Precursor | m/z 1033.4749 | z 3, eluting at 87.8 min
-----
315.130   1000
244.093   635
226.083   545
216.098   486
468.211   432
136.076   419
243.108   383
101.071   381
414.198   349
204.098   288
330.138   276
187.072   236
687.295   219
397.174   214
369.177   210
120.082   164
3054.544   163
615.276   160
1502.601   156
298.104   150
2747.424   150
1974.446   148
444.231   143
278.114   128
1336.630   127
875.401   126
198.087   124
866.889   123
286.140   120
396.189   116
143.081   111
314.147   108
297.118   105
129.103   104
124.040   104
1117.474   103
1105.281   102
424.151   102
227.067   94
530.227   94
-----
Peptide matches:
  QDAVAFMEAVKEDAQDIAAEAAYNQSQNA [0.60]
Observed mass: 3097.403 Da
Fragment assignments: a1+ (101.07) | F immonium (120.08) | Y immonium (136.08) | AA internal (143.08) | y2-NH3+ (187.07) | y2+ (204.10) | a2+ (216.10) | b2-H2O+ (226.08) | b2-NH3+ (227.07) | NQ internal (243.11) | b2+ (244.09) | YN internal (278.11) | DAV internal (286.14) | b3-H2O+ (297.12) | b3-NH3+ (298.10) | y3-H2O+ (314.15) | b3+ (315.13) | NQS internal (330.14) | b4-H2O+ (396.19) | b4-NH3+ (397.17) | b4+ (414.20) | b5-NH3+ (468.21) | y5-NH3+ (530.23) | b6-NH3+ (615.28)

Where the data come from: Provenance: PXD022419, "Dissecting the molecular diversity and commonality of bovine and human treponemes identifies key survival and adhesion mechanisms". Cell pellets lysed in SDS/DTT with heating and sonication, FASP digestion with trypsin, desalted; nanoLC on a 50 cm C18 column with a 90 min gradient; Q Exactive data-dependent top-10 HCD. Proteolysis: trypsin. Spectra from Q Exactive.